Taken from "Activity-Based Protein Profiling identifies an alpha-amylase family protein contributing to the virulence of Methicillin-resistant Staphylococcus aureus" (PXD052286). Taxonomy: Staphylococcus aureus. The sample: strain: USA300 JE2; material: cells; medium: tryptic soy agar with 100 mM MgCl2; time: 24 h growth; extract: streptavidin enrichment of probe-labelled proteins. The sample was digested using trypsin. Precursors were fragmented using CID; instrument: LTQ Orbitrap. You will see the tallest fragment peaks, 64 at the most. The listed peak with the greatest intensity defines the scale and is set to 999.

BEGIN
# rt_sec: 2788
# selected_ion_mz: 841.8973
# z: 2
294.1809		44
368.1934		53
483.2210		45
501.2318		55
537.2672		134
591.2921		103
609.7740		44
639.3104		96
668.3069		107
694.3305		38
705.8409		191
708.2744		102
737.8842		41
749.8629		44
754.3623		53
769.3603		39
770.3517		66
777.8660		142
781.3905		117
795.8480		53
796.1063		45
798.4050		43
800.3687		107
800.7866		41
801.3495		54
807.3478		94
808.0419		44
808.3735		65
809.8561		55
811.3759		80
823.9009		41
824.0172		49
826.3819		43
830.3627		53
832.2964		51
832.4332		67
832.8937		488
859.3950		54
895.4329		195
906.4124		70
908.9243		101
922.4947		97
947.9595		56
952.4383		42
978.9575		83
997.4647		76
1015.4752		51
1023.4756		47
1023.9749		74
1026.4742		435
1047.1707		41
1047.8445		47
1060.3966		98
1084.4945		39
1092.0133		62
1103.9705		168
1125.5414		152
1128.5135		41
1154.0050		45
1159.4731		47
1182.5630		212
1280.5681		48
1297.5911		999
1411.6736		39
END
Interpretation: AGGSIN[+0.9840]GVMNLMNEFK
Estimated probability: 99%
Molecular formula: C71H115N19O24S2
Precursor mass error: -0.2 ppm
Explained intensity: 57%
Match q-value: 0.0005
Order not shown by the fragments: A1-G2, G3-S4, N13-E14, F15-K16
Marked peaks: y2 = 294.1809, b5-H2O = 368.1934, b6-H2O = 483.2210, b6 = 501.2318, y4 = 537.2672, b8-H2O = 639.3104, y5 = 668.3069, y12^2 = 705.8409, y14-NH3^2 = 769.3603, b9-H2O = 770.3517, y14^2 = 777.8660, y6 = 781.3905, precursor-H2O^2 = 832.8937, y7 = 895.4329, y8 = 1026.4742, y9 = 1125.5414, b12-H2O = 1128.5135, y10 = 1182.5630, y11-NH3 = 1280.5681, y11 = 1297.5911